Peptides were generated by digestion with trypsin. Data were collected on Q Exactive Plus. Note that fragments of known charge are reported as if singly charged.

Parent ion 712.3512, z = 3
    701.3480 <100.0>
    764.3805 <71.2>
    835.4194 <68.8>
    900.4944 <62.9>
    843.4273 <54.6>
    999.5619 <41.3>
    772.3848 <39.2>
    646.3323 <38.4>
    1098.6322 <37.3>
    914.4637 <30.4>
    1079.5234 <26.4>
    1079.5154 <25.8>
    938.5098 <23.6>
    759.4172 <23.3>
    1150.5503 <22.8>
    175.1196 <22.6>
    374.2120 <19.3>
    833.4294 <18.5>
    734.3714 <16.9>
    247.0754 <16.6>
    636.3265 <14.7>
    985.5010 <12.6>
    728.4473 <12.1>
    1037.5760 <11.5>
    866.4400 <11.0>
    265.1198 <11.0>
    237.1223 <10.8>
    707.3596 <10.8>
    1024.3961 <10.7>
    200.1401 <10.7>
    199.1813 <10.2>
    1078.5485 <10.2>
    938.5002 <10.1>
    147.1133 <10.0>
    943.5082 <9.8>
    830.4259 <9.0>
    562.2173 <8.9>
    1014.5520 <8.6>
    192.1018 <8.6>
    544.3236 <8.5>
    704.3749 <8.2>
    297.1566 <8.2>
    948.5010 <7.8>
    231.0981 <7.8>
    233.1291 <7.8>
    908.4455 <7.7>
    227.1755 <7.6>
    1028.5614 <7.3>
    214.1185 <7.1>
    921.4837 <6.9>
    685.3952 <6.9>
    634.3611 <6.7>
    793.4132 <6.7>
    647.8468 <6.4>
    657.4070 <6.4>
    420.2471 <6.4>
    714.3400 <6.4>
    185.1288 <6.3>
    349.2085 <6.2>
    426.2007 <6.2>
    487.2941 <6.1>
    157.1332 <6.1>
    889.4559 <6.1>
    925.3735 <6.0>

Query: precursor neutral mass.
With 1.00728 as the proton mass, (m/z − 1.00728) × 3 = 2134.032 Da.

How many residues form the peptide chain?
It has 21 residues.

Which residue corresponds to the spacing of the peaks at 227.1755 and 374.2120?
A residue mass of 147.0354, that of methionine (M) with oxidation, matches the observed gap of 147.0365.

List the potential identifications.
LIM[Oxidation]IFDSADGAAAAAPAQEEK (99%)

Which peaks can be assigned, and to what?
y1+ at 147.1133 | y6+ at 701.3480 | y7+ at 772.3848 | y8+ at 843.4273 | y9+ at 914.4637 | y10+ at 985.5010 | b2+ at 227.1755 | b3+ at 374.2120 | b4+ at 487.2941 | b5+ at 634.3611 | b10+ at 1079.5154 | b11+ at 1150.5503 | b6-CH4SO+ at 685.3952 | b8-H2O+ at 889.4559 | a2+ at 199.1813 | int(AAA) at 214.1185 | int(PAQ) at 297.1566 | int(PAQE) at 426.2007